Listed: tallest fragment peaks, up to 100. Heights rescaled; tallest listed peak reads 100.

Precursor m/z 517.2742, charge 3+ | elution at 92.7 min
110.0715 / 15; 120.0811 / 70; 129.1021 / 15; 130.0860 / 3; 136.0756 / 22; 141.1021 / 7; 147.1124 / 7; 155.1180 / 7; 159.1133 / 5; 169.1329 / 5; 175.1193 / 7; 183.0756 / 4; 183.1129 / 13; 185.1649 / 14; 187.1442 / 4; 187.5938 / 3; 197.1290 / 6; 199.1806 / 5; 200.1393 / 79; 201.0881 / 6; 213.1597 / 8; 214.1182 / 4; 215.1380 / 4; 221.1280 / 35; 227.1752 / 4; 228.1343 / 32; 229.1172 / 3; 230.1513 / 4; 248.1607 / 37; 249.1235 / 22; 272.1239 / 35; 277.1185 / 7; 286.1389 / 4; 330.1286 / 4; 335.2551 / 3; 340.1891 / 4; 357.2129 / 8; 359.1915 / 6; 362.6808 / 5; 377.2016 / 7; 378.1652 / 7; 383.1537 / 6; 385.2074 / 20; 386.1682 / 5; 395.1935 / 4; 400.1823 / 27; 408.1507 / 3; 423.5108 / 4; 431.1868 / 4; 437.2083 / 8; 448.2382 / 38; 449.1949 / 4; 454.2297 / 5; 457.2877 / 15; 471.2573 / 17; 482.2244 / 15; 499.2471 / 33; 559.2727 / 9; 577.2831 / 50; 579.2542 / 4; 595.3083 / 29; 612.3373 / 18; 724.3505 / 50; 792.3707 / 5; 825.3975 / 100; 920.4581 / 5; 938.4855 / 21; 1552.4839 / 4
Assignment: NIGDVLITFEAETK
How sure: 0.99
Other contenders: none
Molecular formula: C69H112N16O24 | Calculated mass: 1548.8035 Da | Error: -1.8 ppm | Cleavages seen: 11 of 13 | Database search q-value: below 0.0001 | Protein match: Sulfate ABC transporter, periplasmic sulfate-binding protein (Pden_1798, A1B301) | Position in protein: 205-218 | Neutral mass: 1548.801 Da | Residues whose order the peaks leave open: N1-I2, G3-D4
What each peak is: 120.0811 Imm-F | 129.1021 y_1-H2O | 130.0860 y_1-NH3 | 147.1124 y_1 | 183.0756 int EA-H2O | 185.1649 int VL-CO | 187.1442 int IT-CO | 197.1290 int IT-H2O | 199.1806 int LI-CO | 200.1393 a_2 | 201.0881 int EA | 213.1597 int VL | 215.1380 int IT | 221.1280 int TF-CO | 227.1752 int LI | 228.1343 b_2 | 230.1513 y_2-H2O | 248.1607 y_2 | 249.1235 int TF | 272.1239 int GDV | 277.1185 int FE | 286.1389 int IGD | 330.1286 int EAE | 359.1915 y_3-H2O | 362.6808 y_6^2 | 377.2016 y_3 | 378.1652 int TFE | 383.1537 b_4-NH3 | 385.2074 int IGDV | 400.1823 b_4 | 448.2382 y_4 | 471.2573 a_5 | 482.2244 b_5-NH3 | 499.2471 b_5 | 559.2727 y_5-H2O | 577.2831 y_5 | 595.3083 b_6-NH3 | 612.3373 b_6 | 724.3505 y_6 | 825.3975 y_7 | 938.4855 y_8

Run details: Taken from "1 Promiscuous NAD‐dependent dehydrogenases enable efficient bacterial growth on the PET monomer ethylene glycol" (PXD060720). The analysed material came from Paracoccus denitrificans SD1. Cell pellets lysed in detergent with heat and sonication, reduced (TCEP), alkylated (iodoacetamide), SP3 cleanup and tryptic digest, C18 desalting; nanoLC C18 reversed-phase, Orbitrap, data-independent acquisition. Sample conditions: material: cells. The protein sample was treated with trypsin for digestion. Instrument and fragmentation method: Orbitrap Exploris 480, HCD.